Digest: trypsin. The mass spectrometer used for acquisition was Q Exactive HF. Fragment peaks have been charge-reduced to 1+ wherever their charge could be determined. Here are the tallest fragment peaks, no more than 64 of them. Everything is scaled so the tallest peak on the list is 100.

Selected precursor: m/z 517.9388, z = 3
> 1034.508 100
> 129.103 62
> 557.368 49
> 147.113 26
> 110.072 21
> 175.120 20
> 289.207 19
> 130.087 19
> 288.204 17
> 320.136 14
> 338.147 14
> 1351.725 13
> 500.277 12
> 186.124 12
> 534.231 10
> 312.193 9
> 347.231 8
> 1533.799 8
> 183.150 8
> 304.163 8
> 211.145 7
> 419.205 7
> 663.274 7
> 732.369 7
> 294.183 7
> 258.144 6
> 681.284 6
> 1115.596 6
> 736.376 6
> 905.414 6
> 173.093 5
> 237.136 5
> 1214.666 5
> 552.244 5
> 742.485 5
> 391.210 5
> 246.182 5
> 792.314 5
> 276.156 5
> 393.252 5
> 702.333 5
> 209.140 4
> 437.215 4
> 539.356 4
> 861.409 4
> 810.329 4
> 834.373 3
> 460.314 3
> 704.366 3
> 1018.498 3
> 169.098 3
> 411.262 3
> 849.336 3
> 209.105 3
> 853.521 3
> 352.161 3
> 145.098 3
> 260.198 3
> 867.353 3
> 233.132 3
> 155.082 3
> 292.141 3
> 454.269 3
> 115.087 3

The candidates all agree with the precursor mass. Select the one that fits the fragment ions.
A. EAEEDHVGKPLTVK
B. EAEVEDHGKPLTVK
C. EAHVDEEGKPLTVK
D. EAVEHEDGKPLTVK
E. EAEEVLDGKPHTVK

Result: C, EAHVDEEGKPLTVK. Matched fragment ions of the b and y series: 9 for A, 9 for B, 15 for C, 9 for D and 4 for E.

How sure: very high, 99%
Fragment annotation:
* 147.113 = y1
* 246.182 = y2
* 347.231 = y3
* 460.314 = y4
* 557.368 = y5
* 742.485 = y7
* 1115.596 = y10
* 1214.666 = y11
* 1351.725 = y12
* 338.147 = b3
* 437.215 = b4
* 552.244 = b5
* 681.284 = b6
* 810.329 = b7
* 867.353 = b8
* 129.103 = y1-H2O
* 130.087 = y1-NH3
* 539.356 = y5-H2O
* 853.521 = y8-H2O
* 320.136 = b3-H2O
* 419.205 = b4-H2O
* 534.231 = b5-H2O
* 663.274 = b6-H2O
* 792.314 = b7-H2O
* 849.336 = b8-H2O
* 173.093 = a2
* 294.183 = int(PLT-H2O)
* 312.193 = int(PLT)
* 352.161 = int(HVD)
* 411.262 = int(PLTV)
* 110.072 = Imm-H